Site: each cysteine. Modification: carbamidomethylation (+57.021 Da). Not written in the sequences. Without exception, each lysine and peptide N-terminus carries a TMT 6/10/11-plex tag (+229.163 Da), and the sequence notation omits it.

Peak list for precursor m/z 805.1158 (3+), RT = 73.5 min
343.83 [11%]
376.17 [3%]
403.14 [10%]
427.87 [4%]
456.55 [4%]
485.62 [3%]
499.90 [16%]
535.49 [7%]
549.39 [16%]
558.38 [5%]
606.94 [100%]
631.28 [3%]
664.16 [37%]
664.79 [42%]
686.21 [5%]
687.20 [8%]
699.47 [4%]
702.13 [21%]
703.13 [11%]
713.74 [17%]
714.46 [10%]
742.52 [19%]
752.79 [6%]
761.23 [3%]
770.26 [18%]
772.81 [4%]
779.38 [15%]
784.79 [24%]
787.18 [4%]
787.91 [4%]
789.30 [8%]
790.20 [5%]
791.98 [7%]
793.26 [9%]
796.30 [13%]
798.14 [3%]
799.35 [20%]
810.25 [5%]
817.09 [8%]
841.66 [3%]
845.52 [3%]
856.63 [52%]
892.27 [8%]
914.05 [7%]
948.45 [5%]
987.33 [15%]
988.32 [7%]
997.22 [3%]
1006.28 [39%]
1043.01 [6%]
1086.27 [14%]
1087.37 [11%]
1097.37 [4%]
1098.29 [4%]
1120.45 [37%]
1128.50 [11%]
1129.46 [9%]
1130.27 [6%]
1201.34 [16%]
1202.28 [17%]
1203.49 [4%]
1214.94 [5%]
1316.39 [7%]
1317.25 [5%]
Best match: VKPAGSVN(deam)DVGLDALDLDR
Match confidence: secure, 98%
Other contenders: nothing close
Mods: deamidation on N8
Elemental formula: C99[13C]8H179N25[15N]2O35
Explained intensity: 61%
Bonds covered: 13 of 18
Species: Mus musculus
Annotation: 343.83 = b2++, 403.14 = y3, 499.90 = b6++ or y4-H2O, 549.39 = b7++, 606.94 = b8++, 631.28 = y5, 664.79 = b9++, 686.21 = b2, 702.13 = y6, 703.13 = y6 13C, 713.74 = b10++, 742.52 = b11++, 817.09 = y7, 856.63 = b13++, 948.45 = b15++, 987.33 = y9, 988.32 = y9 13C, 1006.28 = b16++, 1043.01 = y18++, 1086.27 = y10, 1087.37 = y10 13C, 1097.37 = b7, 1120.45 = b18++, 1201.34 = y11, 1316.39 = y12, 1317.25 = y12 13C

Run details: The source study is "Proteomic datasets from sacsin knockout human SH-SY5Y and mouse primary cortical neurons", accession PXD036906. The sample was prepared from Mus musculus. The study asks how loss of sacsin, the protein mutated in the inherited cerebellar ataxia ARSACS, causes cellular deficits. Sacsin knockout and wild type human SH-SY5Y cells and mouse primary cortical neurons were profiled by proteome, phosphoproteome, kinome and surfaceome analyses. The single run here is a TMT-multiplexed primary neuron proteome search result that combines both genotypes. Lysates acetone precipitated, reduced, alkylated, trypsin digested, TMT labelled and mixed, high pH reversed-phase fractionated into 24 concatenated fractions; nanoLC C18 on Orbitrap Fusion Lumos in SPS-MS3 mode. Protein digestion was performed with trypsin. For these spectra the fragmentation method was CID. Fragments were measured at unit resolution, so match them within 0.5 m/z.